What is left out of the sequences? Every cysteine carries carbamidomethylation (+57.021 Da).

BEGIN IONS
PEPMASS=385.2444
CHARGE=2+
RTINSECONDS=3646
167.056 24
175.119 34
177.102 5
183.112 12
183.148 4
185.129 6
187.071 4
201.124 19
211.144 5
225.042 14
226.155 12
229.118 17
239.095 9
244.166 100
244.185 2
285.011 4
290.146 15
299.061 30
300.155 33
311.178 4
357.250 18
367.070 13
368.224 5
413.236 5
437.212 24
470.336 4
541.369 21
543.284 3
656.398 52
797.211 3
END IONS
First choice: IDAILPK
Match confidence: 99%
Other contenders: none
Molecular formula: C36H64N8O10
Calculated mass: 768.4745 Da
Matched intensity: 60%
Organism: Aquifex aeolicus
Measured neutral mass: 768.474 Da
Residues the ladder does not order: P6-K7
Assigned peaks:
* 183.148 = int LP-CO
* 185.129 = int AI
* 187.071 = int DA
* 201.124 = a2
* 211.144 = int LP
* 226.155 = y2-H2O
* 229.118 = b2
* 244.166 = y2
* 300.155 = b3
* 357.250 = y3
* 413.236 = b4
* 470.336 = y4
* 541.369 = y5
* 656.398 = y6

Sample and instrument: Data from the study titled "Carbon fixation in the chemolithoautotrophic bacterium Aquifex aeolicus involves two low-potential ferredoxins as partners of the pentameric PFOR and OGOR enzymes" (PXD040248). Sample origin: Aquifex aeolicus. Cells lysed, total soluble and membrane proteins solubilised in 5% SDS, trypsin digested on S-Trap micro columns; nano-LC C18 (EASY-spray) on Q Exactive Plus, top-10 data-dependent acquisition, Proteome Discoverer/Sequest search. Recorded for this sample: strain: VF5; material: cells; medium: SME mineral medium with H2/CO2 and thiosulfate; time: late exponential phase; extract: soluble fraction. Enzyme used for proteolysis: trypsin. Fragmentation = HCD.